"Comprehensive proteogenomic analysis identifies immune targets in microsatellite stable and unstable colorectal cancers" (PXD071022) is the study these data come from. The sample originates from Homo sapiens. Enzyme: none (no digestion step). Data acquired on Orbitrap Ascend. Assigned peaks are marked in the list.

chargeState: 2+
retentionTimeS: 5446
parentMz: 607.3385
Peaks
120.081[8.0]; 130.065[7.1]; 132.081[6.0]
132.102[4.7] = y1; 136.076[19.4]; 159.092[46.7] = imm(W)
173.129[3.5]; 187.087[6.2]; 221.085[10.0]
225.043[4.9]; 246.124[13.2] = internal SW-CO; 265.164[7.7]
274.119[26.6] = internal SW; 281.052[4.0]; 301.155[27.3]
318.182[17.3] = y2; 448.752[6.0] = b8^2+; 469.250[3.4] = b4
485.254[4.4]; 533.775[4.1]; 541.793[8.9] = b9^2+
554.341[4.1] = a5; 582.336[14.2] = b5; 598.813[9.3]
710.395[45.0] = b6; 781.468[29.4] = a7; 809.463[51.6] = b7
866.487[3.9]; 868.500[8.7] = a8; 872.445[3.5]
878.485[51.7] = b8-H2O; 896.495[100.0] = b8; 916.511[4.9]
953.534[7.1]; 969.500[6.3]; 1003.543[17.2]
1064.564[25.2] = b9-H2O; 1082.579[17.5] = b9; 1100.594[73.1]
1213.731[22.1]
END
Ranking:
* SPRQIQVSWL - 99%
Chemical formula: C55H88N16O15 | Calculated mass: 1212.6615 Da | Explained intensity: 65% | Bond coverage: 6 of 9 | Source protein: Immunoglobulin heavy constant mu (IGHM, P01871) | Position in protein: 140-149 | Organism: Homo sapiens | Measured neutral mass: 1212.662 Da | Order taken from the database: S1-Q4